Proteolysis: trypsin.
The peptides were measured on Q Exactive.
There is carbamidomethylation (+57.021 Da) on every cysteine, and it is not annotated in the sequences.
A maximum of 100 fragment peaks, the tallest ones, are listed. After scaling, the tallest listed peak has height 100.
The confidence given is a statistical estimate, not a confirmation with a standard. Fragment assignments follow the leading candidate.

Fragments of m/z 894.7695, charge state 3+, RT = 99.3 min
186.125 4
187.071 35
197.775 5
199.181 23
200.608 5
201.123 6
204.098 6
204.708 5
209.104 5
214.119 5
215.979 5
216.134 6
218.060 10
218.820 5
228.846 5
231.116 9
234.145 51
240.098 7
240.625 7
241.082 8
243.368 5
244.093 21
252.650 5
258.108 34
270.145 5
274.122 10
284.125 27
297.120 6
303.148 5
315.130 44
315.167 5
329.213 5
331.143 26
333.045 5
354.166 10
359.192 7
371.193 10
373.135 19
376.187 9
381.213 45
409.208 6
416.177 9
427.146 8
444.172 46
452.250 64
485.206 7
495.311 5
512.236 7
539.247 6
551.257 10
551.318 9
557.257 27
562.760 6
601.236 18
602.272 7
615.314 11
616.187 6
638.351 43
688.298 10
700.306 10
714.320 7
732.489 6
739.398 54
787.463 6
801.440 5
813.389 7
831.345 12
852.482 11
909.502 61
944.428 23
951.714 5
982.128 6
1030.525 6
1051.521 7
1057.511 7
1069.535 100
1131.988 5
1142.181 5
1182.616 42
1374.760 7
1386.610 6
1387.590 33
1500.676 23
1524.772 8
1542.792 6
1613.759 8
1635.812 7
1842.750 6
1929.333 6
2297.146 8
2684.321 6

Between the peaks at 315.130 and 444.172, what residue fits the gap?
Peak-to-peak difference 129.042; matches glutamate (E), residue mass 129.043.

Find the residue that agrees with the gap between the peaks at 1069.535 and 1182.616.
They sit 113.081 apart, and that matches leucine or isoleucine (L/I) (residue mass 113.084).

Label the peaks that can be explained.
{"y(2) +SK": 234.145, "y(3) +F": 381.213, "y(4) +A": 452.250, "y(5) +V": 551.318, "y(6) +S": 638.351, "y(7) +T": 739.398, "y(8) +I": 852.482, "y(9) +G": 909.502, "y(10) +C": 1069.535, "y(11) +I": 1182.616, "y(14) +DNI": 1524.772, "b(2) +AD": 187.071, "b(3) +Q": 315.130, "b(4) +E": 444.172, "b(5) +L": 557.257, "b(6) +M": 688.298, "b(12)": 1387.590, "b(13) +I": 1500.676, "b(14) +I": 1613.759, "y(2)-H2O": 216.134, "y(10)-H2O": 1051.521, "b(3)-H2O": 297.120, "b(4)-NH3": 427.146, "b(5)-H2O": 539.247, "a(4)": 416.177, "int AH": 209.104, "int CG": 218.060, "int MV": 231.116, "int QE-H2O": 240.098, "int DQ": 244.093, "int QE": 258.108, "int IC": 274.122, "int ICG": 331.143, "int GITS": 359.192, "int QEL": 371.193, "int DQE": 373.135}

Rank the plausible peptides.
ADQELMVYAHDNIICGITSVAFSK
Estimated confidence: 0.99

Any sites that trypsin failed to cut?
Zero missed sites.

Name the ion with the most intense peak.
That's y(10) at m/z 1069.535, in other words the last 10 residues (CGITSVAFSK), charge 1+.